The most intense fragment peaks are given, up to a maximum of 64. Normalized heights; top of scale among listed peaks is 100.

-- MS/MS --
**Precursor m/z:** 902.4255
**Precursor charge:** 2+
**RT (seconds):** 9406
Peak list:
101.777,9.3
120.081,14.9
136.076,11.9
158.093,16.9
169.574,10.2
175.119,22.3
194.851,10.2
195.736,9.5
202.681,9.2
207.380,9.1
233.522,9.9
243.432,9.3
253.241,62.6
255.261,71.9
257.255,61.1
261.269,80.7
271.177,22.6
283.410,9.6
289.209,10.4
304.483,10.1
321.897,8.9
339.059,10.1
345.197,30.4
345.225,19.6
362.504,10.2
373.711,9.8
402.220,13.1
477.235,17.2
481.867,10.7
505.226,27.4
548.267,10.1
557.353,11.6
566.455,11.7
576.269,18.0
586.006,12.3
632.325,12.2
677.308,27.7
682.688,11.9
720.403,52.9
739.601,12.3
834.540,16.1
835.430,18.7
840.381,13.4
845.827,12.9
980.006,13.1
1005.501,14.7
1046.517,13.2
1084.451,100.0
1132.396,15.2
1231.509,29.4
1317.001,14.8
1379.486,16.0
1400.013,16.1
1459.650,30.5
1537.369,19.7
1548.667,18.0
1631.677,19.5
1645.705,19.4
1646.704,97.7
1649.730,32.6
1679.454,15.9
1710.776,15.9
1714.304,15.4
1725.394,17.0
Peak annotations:
175.119	y1 +R
345.225	y3 +GL
720.403	y6 +FVE
835.430	y7 +D
345.197	b1 +(+229.16)-D
505.226	b2 +C(+57.02)
576.269	b3 +A
677.308	b4 +T
840.381	b5 +Y
1084.451	b7 +ED
1231.509	b8 +F
1459.650	b10 +VE
158.093	y1-NH3
271.177	y2-NH3
477.235	a2
548.267	a3
120.081	F immonium
136.076	Y immonium
Possible identities:
- (+229.16)-DC(+57.02)ATYEDFVEGLR - confident
Calculated mass: 1802.8348 Da | Matched intensity: 34% | Bond coverage: 10 of 12 | Organism: Mytilus galloprovincialis | Precursor neutral mass: 1802.836 Da | Order not fixed by the main ion series: V9-E10, G11-L12

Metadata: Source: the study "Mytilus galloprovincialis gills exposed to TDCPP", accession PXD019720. In terms of species, the sample is from Mytilus galloprovincialis. The sample: run type: fraction series; material: gills; mixed conditions: control, solvent control (acetone) and TDCPP 10 µg/L at 7 and 28 days; extract: high pH reversed-phase peptide fraction; fraction: fraction 3. Protein cleavage by trypsin. Measured on LTQ Orbitrap Elite.